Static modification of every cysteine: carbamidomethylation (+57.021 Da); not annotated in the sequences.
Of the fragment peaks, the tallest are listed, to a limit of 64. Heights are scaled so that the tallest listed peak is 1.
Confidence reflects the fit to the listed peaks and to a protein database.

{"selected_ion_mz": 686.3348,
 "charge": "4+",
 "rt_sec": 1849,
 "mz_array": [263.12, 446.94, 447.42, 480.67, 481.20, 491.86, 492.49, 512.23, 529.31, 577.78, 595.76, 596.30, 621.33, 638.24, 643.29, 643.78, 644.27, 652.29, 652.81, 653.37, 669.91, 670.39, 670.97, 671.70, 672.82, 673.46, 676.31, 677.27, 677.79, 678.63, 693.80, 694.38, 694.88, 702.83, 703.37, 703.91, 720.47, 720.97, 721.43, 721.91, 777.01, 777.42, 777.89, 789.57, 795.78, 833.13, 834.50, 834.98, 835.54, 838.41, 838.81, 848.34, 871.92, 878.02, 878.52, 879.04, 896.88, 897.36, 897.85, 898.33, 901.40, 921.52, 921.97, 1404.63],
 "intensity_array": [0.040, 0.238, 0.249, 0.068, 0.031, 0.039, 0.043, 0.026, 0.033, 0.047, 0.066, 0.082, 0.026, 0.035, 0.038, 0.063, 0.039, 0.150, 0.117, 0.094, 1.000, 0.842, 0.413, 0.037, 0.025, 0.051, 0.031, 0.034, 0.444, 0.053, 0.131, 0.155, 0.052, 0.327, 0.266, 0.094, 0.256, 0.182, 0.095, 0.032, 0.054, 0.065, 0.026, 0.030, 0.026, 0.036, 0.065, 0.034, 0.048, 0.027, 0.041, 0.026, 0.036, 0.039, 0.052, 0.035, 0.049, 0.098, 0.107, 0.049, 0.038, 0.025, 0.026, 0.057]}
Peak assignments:
- 669.91: y13++
- 702.83: b12++
- 720.47: y14++
- 446.94: y13+++
- 652.29: b11++
- 693.80: b12-H2O++
- 595.76: b10++
- 834.50: y16++
- 1404.63: b12
- 777.01: y15++
- 878.02: y17++
- 644.27: b5
- 491.86: y9++
- 901.40: b7
- 621.33: y12++
Candidate: DNEEREQSSDLTPSGDVSPVKPLSR
Estimated confidence: 0.99
Formula: C112H184N34O46
Monoisotopic mass: 2741.3104 Da
Bonds covered: 9 of 24
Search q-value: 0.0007
Protein: Microprocessor complex subunit DGCR8 (DGCR8, Q8WYQ5)

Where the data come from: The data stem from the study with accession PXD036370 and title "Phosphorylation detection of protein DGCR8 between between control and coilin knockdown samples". This sample is of Homo sapiens origin. Sample conditions: material: DGCR8 protein gel band; genotype: control; extract: in-gel tryptic digest. Proteins were digested with trypsin. Acquisition details: instrument Orbitrap Fusion, fragmentation CID. MS2 resolution: low (0.5 m/z tolerance).